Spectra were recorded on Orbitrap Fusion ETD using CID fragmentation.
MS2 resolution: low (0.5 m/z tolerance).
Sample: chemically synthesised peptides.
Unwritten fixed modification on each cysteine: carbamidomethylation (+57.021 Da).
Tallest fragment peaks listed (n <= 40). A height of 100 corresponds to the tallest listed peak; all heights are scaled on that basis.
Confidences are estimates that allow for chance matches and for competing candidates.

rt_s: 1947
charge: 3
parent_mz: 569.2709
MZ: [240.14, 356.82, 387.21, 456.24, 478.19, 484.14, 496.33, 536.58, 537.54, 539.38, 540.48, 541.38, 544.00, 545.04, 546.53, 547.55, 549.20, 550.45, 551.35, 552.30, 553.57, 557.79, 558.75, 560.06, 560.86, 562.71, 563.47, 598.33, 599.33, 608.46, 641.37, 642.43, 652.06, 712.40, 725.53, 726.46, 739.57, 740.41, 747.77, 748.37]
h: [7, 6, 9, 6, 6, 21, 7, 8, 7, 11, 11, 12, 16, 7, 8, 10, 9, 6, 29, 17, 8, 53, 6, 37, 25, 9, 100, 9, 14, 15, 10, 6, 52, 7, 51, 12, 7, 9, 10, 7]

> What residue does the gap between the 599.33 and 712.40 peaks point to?
A gap of 113.07 fits leucine or isoleucine (L/I), residue mass 113.08.

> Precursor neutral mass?
Neutral mass: 1704.791 Da; formula: (m/z − 1.00728) × 3.

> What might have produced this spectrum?
QQFSECTLIDATHR
Reliability: 99%

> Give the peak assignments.
b(2)-NH3 = 240.14 | b(3)-NH3 = 387.21 | y(4) or y(12)+++ = 484.14 | y(9)++ = 544.00 | precursor-H2O+++ = 563.47 | y(5) = 599.33 | y(10)++ = 608.46 | y(11)++ = 652.06 | y(6) = 712.40 | y(12)++ = 725.53